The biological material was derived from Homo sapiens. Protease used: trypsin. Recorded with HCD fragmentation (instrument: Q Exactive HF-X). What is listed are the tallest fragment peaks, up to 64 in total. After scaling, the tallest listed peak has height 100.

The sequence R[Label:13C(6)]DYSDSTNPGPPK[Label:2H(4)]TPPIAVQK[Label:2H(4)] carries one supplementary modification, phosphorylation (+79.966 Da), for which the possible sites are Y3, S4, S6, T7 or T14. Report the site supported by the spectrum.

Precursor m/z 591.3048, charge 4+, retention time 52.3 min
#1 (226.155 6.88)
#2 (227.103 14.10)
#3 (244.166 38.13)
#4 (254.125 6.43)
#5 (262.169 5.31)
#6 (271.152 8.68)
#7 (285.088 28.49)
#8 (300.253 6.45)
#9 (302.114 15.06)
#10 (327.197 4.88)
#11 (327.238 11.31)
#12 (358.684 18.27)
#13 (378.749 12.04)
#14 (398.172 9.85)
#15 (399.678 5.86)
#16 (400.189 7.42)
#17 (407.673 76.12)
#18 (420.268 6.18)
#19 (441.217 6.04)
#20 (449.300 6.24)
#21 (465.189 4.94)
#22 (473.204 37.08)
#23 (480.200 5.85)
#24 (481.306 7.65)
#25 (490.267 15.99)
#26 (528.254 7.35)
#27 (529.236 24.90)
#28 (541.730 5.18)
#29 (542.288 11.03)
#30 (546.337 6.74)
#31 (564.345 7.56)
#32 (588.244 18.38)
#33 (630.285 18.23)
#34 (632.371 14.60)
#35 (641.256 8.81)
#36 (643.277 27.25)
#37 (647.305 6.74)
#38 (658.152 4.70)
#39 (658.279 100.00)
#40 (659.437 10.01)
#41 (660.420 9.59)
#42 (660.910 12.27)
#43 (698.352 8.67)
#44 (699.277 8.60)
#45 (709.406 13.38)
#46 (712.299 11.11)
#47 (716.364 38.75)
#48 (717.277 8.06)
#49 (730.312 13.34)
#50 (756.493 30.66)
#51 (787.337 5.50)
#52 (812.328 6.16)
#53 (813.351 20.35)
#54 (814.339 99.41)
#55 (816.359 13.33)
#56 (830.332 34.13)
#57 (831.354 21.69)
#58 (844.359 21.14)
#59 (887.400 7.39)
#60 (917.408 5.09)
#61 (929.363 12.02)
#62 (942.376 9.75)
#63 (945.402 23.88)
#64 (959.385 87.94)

The signal assigned to b8 2+ at 473.204, b7 at 831.354 and b8 at 945.402 is compatible with T14 and not with T7. T14, not S6, is consistent with b8 2+ at 473.204, b7 at 831.354 and b8 at 945.402. The assignment to T14 agrees with b8 2+ at 473.204, b5 at 643.277 and b8 at 945.402, while the assignment to S4 does not. The peptide is R[Label:13C(6)]DYSDSTNPGPPK[Label:2H(4)]T[Phospho]PPIAVQK[Label:2H(4)], with the modification on T14.

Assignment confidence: high
Identified fragments: {"449.300": "y4", "659.437": "y6", "756.493": "y7", "378.749": "y7 2+", "632.371": "y11 2+", "709.406": "y13 2+", "441.217": "b3", "528.254": "b4", "643.277": "b5", "730.312": "b6", "831.354": "b7", "945.402": "b8", "473.204": "b8 2+", "647.305": "b12 2+", "262.169": "y2-NH3", "420.268": "y8-H3PO4 2+", "660.420": "y13-H3PO4 2+", "712.299": "b6-H2O", "813.351": "b7-H2O", "814.339": "b7-NH3", "407.673": "b7-NH3 2+", "541.730": "b10-NH3 2+", "917.408": "a8", "481.306": "PGPPK[Label:2H(4)] internal"}